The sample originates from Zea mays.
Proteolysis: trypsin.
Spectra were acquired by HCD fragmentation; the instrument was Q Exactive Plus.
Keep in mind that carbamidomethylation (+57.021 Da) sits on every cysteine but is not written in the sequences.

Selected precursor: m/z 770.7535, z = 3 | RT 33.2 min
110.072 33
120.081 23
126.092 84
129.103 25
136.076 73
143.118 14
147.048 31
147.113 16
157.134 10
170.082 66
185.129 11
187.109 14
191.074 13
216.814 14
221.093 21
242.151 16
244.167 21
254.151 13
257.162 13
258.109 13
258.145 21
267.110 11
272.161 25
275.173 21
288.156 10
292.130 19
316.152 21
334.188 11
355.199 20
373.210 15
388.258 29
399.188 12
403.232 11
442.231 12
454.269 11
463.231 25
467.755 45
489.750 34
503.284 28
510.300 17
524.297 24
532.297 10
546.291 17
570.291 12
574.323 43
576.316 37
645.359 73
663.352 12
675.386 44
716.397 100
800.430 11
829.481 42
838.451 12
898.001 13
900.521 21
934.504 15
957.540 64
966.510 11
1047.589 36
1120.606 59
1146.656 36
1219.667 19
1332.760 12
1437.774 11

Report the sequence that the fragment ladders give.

Taking the precursor at m/z 770.7535 with its charge of 3+, we get a neutral mass of 2309.239 Da.

y ladder from the C-terminus, baseline water + proton = 19.018:
y1 147.113: +128.095 = K
y2 275.173: +128.060 = Q
y3 388.258: +113.085 = L/I
y4 503.284: +115.026 = D
y5 574.323: +71.039 = A
y6 645.359: +71.036 = A
y7 716.397: +71.038 = A
y8 829.481: +113.084 = L/I
y9 900.521: +71.040 = A
y10 957.540: +57.019 = G
y11 1120.606: +163.066 = Y
y12 1219.667: +99.061 = V
y13 1332.760: +113.093 = L/I
From the last y ion to the intact peptide (MH+): 977.49 = a gap, left open

Sequence with mass gaps: {977.49}LVYGALAAADLQK. Each L may be isoleucine.

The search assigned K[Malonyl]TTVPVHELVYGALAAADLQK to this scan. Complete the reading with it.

K[Malonyl]TTVPVHE accounts for the 977.49 gap (calc. 977.482).
The whole peptide comes to 2309.227 Da, against 2309.239 measured.

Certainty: 99%
Peak identities:
147.113 → y1+
275.173 → y2+
388.258 → y3+
503.284 → y4+
574.323 → y5+
645.359 → y6+
716.397 → y7+
829.481 → y8+
900.521 → y9+
957.540 → y10+
1120.606 → y11+
1219.667 → y12+
1332.760 → y13+
898.001 → y17++
316.152 → b2+
489.750 → b8++
546.291 → b9++
129.103 → y1-H2O+
257.162 → y2-H2O+
258.145 → y2-NH3+
399.188 → b3-H2O+
187.109 → a1+
288.156 → a2+
157.134 → int AL-CO
185.129 → int AL
221.093 → int YG
242.151 → int LQ
258.109 → int AAD
267.110 → int HE
292.130 → int YGA
334.188 → int PVH
463.231 → int PVHE
576.316 → int PVHEL
675.386 → int PVHELV
110.072 → imm H
136.076 → imm Y